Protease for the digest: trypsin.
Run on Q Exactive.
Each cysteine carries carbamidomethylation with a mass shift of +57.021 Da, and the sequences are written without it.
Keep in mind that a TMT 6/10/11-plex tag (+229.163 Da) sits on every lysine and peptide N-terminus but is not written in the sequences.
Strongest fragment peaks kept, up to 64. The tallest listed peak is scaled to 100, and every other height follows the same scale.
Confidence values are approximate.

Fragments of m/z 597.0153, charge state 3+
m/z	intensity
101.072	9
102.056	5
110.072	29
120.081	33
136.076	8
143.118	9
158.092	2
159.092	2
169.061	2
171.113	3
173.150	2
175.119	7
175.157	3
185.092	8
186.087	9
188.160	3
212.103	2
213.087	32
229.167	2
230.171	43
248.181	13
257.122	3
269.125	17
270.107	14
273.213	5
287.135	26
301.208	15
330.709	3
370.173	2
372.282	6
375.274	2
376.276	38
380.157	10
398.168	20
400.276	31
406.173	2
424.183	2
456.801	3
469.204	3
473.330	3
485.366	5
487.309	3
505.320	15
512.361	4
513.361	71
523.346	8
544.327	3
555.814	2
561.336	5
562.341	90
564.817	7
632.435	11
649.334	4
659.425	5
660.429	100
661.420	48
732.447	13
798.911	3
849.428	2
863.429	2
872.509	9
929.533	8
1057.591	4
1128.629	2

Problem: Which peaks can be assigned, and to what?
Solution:
376.276  y1
505.320  y2
562.341  y3
732.447  y5
301.208  b1
400.276  b2
513.361  b3
660.429  b4
872.509  b6
929.533  b7
1057.591  b8
1128.629  b9
487.309  y2-H2O
544.327  y3-H2O
273.213  a1
372.282  a2
485.366  a3
632.435  a4
143.118  int. AV-CO
158.092  int. GQ-CO
171.113  int. AV
185.092  int. PD-CO
186.087  int. GQ
213.087  int. PD
257.122  int. GQA
270.107  int. PDG
398.168  int. PDGQ
469.204  int. PDGQA
101.072  imm Q
102.056  imm E
120.081  imm F
230.171  intact tag

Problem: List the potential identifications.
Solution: AVLFPDGQAVGEK
Chance of being right: 99%
Next best: -

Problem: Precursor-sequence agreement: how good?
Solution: Against the calculated m/z of 597.0135, the error is +3.0 ppm.

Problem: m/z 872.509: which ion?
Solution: The ion b6 gives the peak at m/z 872.509; it corresponds to the first 6 residues (AVLFPD), charge 1+.